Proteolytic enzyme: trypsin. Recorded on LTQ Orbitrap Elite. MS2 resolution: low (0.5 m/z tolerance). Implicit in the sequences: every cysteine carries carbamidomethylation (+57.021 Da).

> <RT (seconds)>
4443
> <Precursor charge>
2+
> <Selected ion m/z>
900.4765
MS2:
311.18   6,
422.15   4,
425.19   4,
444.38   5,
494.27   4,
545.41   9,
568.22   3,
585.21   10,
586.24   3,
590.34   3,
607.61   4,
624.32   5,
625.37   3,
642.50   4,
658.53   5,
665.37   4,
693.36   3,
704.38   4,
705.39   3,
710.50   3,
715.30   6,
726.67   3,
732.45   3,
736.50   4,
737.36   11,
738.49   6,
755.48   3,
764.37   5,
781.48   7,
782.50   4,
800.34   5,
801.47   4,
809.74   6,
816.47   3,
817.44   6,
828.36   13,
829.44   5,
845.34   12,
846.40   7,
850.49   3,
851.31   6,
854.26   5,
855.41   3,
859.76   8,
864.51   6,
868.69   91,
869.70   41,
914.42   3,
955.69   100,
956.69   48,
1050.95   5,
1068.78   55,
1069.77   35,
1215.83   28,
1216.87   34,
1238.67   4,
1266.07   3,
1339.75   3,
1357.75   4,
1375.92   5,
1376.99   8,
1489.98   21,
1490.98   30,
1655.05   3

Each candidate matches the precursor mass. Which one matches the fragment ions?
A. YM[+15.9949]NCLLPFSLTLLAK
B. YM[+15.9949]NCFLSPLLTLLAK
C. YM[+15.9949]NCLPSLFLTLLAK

Choose B, YM[+15.9949]NCFLSPLLTLLAK. Matched b and y ions: 9 for A, 14 for B and 9 for C.

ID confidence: 0.99
Peaks accounted for: y(4)+ (444.38), y(5)+ (545.41), y(6)+ (658.53), y(8)+ (868.69), y(9)+ (955.69), y(10)+ (1068.78), y(11)+ (1215.83), y(12)+ (1375.92), y(13)+ (1489.98), b(2)+ (311.18), b(3)+ (425.19), b(4)+ (585.21), b(5)+ (732.45), b(6)+ (845.34), y(12)-H2O+ (1357.75), b(4)-NH3+ (568.22), b(5)-NH3+ (715.30), b(6)-NH3+ (828.36), b(7)-H2O+ (914.42), b(10)-NH3+ (1238.67), b(11)-NH3+ (1339.75), a(5)+ (704.38), a(6)+ (817.44), b(4)+ isotope (586.24), b(6)-NH3+ isotope (829.44), b(6)+ isotope (846.40), y(8)+ isotope (869.70), y(9)+ isotope (956.69), y(10)+ isotope (1069.77)